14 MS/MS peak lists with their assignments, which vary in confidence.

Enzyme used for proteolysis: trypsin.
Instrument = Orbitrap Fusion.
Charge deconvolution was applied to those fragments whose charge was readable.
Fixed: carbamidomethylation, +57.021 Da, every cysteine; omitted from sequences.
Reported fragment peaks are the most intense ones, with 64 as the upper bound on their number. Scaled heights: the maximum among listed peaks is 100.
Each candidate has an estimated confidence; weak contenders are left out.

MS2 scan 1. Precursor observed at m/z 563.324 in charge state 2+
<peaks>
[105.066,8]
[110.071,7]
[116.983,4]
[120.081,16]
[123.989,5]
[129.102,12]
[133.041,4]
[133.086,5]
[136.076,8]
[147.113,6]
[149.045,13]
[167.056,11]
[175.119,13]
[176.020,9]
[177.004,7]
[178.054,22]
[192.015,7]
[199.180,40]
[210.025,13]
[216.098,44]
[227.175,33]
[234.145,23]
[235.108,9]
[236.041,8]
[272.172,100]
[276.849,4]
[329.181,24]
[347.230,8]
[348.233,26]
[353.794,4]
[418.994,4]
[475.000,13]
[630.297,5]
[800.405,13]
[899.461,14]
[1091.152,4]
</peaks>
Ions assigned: 272.172 is y2, 199.180 is a2, 227.175 is b2, 175.119 is y1, 800.405 is y7, 630.297 is y5
First choice: ILVGLGWDPR
How sure: very high, 99%
Also possible: n/a
Mods: none | Intensity explained: 37%

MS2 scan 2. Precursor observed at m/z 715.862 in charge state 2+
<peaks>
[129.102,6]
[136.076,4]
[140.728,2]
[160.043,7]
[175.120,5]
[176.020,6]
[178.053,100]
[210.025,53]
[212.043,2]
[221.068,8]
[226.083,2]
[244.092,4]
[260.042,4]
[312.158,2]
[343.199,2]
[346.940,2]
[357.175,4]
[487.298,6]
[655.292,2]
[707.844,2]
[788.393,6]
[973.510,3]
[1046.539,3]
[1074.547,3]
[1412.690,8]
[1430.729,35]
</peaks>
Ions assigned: 1430.729 is precursor, 487.298 is y5, 788.393 is y8, 175.120 is y1, 244.092 is b2, 357.175 is b3, 1074.547 is y11, 973.510 is y10, 226.083 is b2-H2O
First choice: QDITGKDADAALGR
How sure: high, 90%
Also possible: n/a
Mods: none | Intensity explained: 24%

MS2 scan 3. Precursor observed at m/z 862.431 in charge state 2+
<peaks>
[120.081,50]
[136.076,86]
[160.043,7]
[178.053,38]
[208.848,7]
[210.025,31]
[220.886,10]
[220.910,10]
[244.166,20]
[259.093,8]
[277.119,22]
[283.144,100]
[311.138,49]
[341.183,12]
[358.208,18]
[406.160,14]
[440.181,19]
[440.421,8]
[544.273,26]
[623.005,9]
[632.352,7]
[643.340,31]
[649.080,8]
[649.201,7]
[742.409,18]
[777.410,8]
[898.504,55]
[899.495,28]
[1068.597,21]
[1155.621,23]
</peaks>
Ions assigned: 283.144 is a2, 136.076 is imm. Y, 898.504 is y9, 120.081 is imm. F, 311.138 is b2, 643.340 is y6, 544.273 is y5, 1155.621 is y12, 277.119 is internal FE, 1068.597 is y11, 244.166 is y2, 440.181 is b3, 358.208 is y3, 742.409 is y7, 406.160 is internal FEE, 341.183 is y3-NH3, 259.093 is internal EE
First choice: YFEESGIGVVVADNPK
How sure: very high, 99%
Also possible: n/a
Mods: none | Intensity explained: 76%

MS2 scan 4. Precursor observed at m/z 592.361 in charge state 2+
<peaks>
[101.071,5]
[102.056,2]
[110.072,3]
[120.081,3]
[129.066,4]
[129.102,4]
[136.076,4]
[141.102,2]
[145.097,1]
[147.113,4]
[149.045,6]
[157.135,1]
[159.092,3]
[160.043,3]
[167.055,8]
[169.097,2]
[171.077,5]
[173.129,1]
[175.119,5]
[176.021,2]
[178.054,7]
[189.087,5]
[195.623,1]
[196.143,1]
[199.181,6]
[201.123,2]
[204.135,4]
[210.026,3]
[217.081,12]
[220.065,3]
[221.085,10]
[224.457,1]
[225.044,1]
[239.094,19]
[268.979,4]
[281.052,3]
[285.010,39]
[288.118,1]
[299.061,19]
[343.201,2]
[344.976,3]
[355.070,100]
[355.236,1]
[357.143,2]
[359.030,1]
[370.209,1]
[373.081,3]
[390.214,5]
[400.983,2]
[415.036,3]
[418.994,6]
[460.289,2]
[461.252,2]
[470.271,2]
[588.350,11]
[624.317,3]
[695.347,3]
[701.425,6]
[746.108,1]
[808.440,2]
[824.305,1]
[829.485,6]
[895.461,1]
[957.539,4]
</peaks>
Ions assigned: 588.350 is y6, 199.181 is a2, 701.425 is y7, 829.485 is y8, 101.071 is imm. Q, 175.119 is y1, 957.539 is y9, 470.271 is y9-H2O(2+), 460.289 is y4, 355.236 is b3
First choice: ILQQIGATIAR
How sure: high, 90%
Also possible: n/a
Mods: none | Intensity explained: 12%

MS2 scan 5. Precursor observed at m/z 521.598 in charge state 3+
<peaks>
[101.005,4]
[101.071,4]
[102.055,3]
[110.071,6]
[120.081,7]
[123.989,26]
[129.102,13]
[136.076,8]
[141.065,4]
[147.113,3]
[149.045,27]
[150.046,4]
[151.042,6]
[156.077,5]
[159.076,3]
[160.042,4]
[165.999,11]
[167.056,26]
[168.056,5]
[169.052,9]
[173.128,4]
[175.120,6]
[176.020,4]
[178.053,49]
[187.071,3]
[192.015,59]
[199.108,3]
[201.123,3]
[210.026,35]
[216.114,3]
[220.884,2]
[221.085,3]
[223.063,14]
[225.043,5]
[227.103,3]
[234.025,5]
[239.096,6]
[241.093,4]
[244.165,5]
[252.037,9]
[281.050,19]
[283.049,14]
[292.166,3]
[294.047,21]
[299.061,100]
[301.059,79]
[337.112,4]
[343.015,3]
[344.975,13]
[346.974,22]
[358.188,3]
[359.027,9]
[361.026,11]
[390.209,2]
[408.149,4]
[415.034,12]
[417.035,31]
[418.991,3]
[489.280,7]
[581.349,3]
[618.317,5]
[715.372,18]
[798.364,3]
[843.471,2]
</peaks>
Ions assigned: 715.372 is y6, 136.076 is imm. Y, 489.280 is y4, 175.120 is y1, 618.317 is y5, 101.071 is imm. Q, 358.188 is y6(2+), 102.055 is imm. E, 159.076 is a2, 187.071 is b2, 390.209 is y3
First choice: ADYKELQPEVQSR
How sure: high, 90%
Also possible: n/a
Mods: none | Intensity explained: 8%

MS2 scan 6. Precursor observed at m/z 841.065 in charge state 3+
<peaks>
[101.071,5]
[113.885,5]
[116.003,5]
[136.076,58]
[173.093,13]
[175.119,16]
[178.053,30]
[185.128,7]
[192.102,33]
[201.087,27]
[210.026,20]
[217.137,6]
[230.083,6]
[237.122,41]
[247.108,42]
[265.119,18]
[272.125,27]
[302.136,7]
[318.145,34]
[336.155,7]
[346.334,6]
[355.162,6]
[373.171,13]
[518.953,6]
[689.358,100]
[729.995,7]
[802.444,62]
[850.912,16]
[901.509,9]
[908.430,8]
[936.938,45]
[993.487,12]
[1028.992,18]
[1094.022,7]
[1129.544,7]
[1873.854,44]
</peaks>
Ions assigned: 689.358 is y7, 802.444 is y8, 136.076 is imm. Y, 936.938 is y18(2+), 247.108 is b2-H2O, 237.122 is a2, 318.145 is b3-H2O, 272.125 is internal AEA, 201.087 is internal AE, 265.119 is b2, 1028.992 is y20(2+), 175.119 is y1, 850.912 is y16(2+), 173.093 is internal TA, 373.171 is internal TAEA, 993.487 is y19(2+), 901.509 is y9, 908.430 is y17(2+), 336.155 is b3, 302.136 is internal TAE, 185.128 is internal AL
First choice: YTAEALGDYCAGPNHVLPTSGTAR
How sure: high, 90%
Also possible: n/a
Mods: only the fixed ones | Intensity explained: 75%

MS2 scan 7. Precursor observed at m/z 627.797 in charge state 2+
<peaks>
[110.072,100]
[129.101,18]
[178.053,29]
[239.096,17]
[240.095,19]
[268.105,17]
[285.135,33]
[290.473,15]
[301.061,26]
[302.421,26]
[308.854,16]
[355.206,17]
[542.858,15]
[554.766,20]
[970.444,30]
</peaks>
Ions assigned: 110.072 is imm. H, 285.135 is b2, 970.444 is y10, 129.101 is y1-H2O, 355.206 is y3
First choice: FHGEEAAASAHK
How sure: low, 60%
Also possible: n/a

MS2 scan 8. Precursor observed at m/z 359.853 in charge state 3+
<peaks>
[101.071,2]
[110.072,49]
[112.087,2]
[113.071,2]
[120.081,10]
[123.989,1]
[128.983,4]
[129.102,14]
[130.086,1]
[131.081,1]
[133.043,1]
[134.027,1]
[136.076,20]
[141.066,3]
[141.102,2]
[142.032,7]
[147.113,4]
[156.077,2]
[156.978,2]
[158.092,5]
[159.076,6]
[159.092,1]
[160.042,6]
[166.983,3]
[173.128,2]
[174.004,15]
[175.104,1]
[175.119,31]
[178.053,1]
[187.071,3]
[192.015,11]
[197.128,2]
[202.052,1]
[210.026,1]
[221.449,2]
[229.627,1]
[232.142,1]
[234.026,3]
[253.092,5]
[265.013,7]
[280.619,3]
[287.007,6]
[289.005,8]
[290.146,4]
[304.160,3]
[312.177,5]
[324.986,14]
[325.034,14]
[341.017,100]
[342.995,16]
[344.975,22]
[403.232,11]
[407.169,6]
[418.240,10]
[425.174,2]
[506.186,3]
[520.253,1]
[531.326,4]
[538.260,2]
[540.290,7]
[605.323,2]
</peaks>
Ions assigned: 110.072 is imm. H, 175.119 is y1, 403.232 is y3, 540.290 is y4, 407.169 is b4-H2O, 158.092 is y1-NH3, 253.092 is b2, 290.146 is y2, 538.260 is b5, 112.087 is imm. R-NH3, 425.174 is b4, 520.253 is b5-H2O
First choice: HDATLHIDR
How sure: very high, 99%
Also possible: n/a
Mods: none | Intensity explained: 26%

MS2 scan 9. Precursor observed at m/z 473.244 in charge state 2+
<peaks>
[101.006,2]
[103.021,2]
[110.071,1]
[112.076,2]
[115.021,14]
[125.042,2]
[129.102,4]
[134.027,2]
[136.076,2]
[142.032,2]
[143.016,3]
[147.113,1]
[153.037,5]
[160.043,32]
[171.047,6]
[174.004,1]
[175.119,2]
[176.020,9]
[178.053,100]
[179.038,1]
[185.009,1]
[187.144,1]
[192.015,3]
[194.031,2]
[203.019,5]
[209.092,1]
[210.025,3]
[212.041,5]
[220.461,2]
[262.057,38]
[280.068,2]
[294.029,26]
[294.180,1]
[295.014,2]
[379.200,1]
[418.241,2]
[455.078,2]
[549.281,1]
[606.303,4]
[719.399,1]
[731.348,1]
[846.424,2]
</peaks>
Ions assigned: 606.303 is y6, 418.241 is y4, 175.119 is y1, 379.200 is b4-H2O, 549.281 is y5, 209.092 is b2-H2O
First choice: EPLGMSGVR
How sure: high, 90%
Also possible: n/a
Mods: none | Intensity explained: 4%

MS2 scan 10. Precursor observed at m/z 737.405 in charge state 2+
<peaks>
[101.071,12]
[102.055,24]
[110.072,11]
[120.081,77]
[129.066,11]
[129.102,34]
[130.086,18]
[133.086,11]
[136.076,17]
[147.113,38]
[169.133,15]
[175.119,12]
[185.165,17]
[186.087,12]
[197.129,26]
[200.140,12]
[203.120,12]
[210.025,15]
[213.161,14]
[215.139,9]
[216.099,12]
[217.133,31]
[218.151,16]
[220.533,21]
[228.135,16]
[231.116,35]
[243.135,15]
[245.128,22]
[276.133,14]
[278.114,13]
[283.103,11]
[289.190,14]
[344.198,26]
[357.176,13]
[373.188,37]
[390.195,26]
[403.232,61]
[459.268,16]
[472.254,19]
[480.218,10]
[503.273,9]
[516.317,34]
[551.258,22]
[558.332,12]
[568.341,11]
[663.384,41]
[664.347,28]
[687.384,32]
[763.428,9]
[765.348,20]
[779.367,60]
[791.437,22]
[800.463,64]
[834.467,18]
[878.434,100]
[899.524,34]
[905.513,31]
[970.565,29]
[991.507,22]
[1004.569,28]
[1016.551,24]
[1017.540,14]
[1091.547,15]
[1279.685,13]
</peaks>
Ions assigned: 120.081 is imm. F, 800.463 is y8, 899.524 is y9, 687.384 is y7, 970.565 is y10, 344.198 is y7(2+), 102.055 is imm. E, 228.135 is internal GLG, 459.268 is y5, 357.176 is b4, 558.332 is y6, 175.119 is y1, 101.071 is a2, 129.066 is b2
First choice: AGLDFAVLEVGLGGR
How sure: very high, 99%
Also possible: n/a
Mods: none | Intensity explained: 25%

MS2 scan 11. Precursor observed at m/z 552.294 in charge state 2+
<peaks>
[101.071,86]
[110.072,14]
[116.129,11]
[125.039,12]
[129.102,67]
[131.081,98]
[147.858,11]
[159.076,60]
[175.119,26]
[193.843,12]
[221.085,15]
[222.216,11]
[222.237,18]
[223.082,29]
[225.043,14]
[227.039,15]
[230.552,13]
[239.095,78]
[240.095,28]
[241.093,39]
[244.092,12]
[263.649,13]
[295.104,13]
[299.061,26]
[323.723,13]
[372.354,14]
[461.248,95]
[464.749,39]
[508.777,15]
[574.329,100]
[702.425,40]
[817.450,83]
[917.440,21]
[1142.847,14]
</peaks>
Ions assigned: 574.329 is y5, 131.081 is a2, 461.248 is y4, 101.071 is imm. Q, 817.450 is y7, 159.076 is b2, 702.425 is y6, 464.749 is y8-NH3(2+), 175.119 is y1, 508.777 is y9(2+), 244.092 is internal QD
First choice: SAQDKLSQAR
How sure: very high, 99%
Also possible: n/a
Mods: none | Intensity explained: 57%

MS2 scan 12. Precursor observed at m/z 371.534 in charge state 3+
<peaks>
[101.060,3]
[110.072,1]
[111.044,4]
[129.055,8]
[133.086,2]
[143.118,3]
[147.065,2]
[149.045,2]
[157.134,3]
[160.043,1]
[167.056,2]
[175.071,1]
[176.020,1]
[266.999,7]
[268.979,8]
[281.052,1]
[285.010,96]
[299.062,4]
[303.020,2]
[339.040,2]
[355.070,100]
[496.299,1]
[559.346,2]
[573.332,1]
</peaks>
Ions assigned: 175.071 is a2, 496.299 is y4, 110.072 is imm. H
First choice: DSAVMLHLAR
How sure: low, 60%
Also possible: n/a

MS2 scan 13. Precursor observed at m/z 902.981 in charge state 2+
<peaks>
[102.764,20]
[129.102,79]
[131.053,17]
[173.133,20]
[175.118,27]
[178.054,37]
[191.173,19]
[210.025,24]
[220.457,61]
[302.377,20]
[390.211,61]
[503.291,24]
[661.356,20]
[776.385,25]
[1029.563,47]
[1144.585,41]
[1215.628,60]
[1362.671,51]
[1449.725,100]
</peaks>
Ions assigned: 1449.725 is y13, 390.211 is y3, 1215.628 is y11, 1029.563 is y9, 1144.585 is y10, 175.118 is y1, 776.385 is b8, 503.291 is y4, 661.356 is b7
First choice: KAGVSFADQGEVLINTR
How sure: high, 90%
Also possible: n/a
Mods: none | Intensity explained: 54%

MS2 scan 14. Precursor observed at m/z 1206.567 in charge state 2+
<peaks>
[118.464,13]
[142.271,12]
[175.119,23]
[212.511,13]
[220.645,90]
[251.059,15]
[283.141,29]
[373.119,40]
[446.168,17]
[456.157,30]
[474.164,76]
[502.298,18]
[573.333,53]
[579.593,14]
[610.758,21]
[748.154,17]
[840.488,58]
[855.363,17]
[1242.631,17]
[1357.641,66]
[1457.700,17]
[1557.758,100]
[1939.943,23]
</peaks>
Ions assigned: 1557.758 is y15, 474.164 is b4, 1357.641 is y13, 840.488 is y8, 573.333 is y5, 373.119 is b3, 456.157 is b4-H2O, 283.141 is internal PAN, 175.119 is y1, 502.298 is y4, 446.168 is a4, 855.363 is b8, 1242.631 is y12
First choice: CPDTPANVTVDANGCPAVAEVVR
How sure: high, 90%
Also possible: n/a
Mods: only the fixed ones | Intensity explained: 70%